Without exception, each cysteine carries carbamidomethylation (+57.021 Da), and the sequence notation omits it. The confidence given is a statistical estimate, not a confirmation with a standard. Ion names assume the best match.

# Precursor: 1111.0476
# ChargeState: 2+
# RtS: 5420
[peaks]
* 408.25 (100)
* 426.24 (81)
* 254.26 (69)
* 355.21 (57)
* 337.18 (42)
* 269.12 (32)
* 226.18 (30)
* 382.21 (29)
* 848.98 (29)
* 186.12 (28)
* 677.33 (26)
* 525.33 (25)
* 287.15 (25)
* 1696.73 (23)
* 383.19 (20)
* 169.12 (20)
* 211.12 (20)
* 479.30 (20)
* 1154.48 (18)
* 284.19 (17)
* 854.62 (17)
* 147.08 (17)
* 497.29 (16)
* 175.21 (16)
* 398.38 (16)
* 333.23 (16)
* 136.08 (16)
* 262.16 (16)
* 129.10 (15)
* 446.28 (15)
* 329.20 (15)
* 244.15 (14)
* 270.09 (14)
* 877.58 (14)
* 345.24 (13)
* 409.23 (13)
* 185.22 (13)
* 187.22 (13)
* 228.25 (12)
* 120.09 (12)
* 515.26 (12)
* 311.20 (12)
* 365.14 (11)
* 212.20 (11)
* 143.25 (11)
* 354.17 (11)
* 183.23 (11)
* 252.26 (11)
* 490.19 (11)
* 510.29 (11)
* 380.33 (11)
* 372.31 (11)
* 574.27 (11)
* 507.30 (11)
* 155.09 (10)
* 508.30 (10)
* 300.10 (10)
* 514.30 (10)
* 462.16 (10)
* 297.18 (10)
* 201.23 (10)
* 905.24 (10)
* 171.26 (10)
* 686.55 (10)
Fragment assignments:
147.08  y1 +K
262.16  y2 +D
333.23  y3 +A
446.28  y4 +L
574.27  y5 +Q
877.58  y8 +GFV
854.62  y15²⁺
186.12  b2 +GQ
287.15  b3 +T
514.30  b5 +IN
129.10  y1-H2O
244.15  y2-H2O
169.12  b2-NH3
269.12  b3-H2O
382.21  b4-H2O
497.29  b5-NH3
372.31  a4
120.09  immonium F
Likeliest peptide: GQTINPGEVTW[Dioxidation]EGFVQLADK - less likely
Observed mass: 2220.081 Da

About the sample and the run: Source organism: Salmonella phage SPN3US. Sample details: material: cells; medium: M9CA medium with glucose. Cleaved with trypsin. Source instrument: Orbitrap Fusion Lumos. Fragments were measured at unit resolution, so match them within 0.5 m/z.